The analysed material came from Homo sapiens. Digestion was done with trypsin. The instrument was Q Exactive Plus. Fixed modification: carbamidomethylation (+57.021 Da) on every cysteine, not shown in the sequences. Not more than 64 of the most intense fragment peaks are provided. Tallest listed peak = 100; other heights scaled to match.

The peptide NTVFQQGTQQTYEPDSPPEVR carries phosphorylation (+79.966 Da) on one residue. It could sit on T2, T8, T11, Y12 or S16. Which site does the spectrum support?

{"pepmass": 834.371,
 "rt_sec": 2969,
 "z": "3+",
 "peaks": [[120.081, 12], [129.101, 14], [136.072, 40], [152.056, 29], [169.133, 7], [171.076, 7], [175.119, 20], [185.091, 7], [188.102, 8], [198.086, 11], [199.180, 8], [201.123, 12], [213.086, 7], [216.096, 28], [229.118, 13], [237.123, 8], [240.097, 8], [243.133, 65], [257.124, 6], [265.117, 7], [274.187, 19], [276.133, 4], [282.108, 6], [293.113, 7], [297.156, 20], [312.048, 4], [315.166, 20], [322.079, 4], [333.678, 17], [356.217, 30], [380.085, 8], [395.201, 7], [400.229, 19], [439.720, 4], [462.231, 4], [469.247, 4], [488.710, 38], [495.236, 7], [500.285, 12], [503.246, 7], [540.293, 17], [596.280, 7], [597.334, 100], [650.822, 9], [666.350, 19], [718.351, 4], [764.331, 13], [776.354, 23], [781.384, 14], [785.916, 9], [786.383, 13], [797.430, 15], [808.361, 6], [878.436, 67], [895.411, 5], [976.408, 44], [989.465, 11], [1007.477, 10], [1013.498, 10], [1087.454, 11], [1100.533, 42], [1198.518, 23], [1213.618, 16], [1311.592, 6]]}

y8 2+ at 488.710, y6 at 764.331 and y8 at 976.408 can be explained by S16 but not by Y12. Supporting ion data: y8 2+ at 488.710, y6 at 764.331 and y8 at 976.408. Fit: S16, not T11. With the modification on S16 there is a fit to y8 2+ at 488.710, y6 at 764.331 and y8 at 976.408; with it on T8 there is not. Position of the modification: S16. Written out: NTVFQQGTQQTYEPDS[Phospho]PPEVR.

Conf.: high, 99%
Interpreted peaks: {"y1": 175.119, "y2": 274.187, "y4": 500.285, "y5": 597.334, "y6": 764.331, "y8": 976.408, "y8 2+": 488.710, "b2": 216.096, "b3": 315.166, "b4": 462.231, "b6": 718.351, "y6-H3PO4": 666.350, "y6-H3PO4 2+": 333.678, "y7-H3PO4": 781.384, "y8-H3PO4": 878.436, "y8-H3PO4 2+": 439.720, "y9-H3PO4": 1007.477, "b2-H2O": 198.086, "b3-H2O": 297.156, "a2": 188.102, "internal PD-CO": 185.091, "internal TV": 201.123, "internal PD": 213.086, "internal EV": 229.118, "internal TY-CO": 237.123, "internal QQ": 257.124, "internal TY": 265.117, "internal FQ": 276.133, "internal YE": 293.113, "internal PDS[Phospho]": 380.085, "Imm-F": 120.081}